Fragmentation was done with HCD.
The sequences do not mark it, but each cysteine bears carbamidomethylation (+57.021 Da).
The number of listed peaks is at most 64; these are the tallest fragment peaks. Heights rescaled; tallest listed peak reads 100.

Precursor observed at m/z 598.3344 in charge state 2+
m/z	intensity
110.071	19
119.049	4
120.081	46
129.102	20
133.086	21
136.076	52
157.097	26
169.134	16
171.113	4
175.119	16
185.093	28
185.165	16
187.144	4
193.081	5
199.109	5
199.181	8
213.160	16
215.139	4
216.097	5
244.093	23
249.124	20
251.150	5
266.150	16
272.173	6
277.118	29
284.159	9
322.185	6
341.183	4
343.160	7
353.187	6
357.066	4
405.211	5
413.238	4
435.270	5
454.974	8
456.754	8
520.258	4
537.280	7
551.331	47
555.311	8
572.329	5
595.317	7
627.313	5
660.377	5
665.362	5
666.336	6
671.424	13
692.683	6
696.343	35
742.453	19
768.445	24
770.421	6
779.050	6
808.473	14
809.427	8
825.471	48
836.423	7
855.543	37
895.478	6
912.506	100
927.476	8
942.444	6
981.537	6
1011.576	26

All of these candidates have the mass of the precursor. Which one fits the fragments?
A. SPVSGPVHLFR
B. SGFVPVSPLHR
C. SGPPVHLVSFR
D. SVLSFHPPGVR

A
How many b and y ions does each candidate match? 12 for A, 1 for B, 2 for C and 2 for D.

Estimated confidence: 99%
Matched peaks: 175.119 (y1), 322.185 (y2), 435.270 (y3), 572.329 (y4), 768.445 (y6), 825.471 (y7), 413.238 (y7(2+)), 912.506 (y8), 456.754 (y8(2+)), 1011.576 (y9), 185.093 (b2), 284.159 (b3), 555.311 (y4-NH3), 895.478 (y8-NH3), 266.150 (b3-H2O), 353.187 (b4-H2O), 157.097 (a2), 251.150 (internal-HL), 341.183 (internal-PVSG), 110.071 (imm(H)), 120.081 (imm(F))